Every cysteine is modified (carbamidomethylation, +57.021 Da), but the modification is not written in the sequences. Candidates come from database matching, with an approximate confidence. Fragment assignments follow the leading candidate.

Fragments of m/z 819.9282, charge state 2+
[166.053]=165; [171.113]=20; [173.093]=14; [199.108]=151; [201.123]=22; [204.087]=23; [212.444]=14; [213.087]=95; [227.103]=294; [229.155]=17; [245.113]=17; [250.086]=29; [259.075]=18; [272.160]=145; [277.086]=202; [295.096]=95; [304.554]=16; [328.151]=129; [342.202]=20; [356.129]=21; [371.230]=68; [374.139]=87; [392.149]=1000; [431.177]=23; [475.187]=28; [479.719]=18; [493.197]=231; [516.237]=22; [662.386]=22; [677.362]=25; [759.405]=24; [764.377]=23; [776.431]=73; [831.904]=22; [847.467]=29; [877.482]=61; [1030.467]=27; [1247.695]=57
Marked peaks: 166.053 (y1), 295.096 (y2), 392.149 (y3), 493.197 (y4), 272.160 (b3), 371.230 (b4), 662.386 (b6), 776.431 (b7), 847.467 (b8), 1247.695 (b12), 277.086 (y2-H2O), 328.151 (y3-CH4SO), 374.139 (y3-H2O), 475.187 (y4-H2O), 759.405 (b7-NH3), 171.113 (int TP-CO), 199.108 (int TP), 201.123 (int SL), 227.103 (int PE)
ID: SAIVKYNASLVTPEM[Oxidation] 99%
Monoisotopic mass: 1637.8335 Da; Precursor mass error: +5.1 ppm; Cleavages seen: 9 of 14; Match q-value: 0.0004; Taxon: Mus musculus; Order taken from the database: S1-I3, K5-Y6, S9-V11

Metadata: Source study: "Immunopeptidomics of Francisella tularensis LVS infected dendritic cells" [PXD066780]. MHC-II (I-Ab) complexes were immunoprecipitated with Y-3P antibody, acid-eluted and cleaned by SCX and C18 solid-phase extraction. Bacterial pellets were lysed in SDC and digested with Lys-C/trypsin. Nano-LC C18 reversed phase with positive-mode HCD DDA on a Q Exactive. Protease digestion: not performed. Instrument | Q Exactive.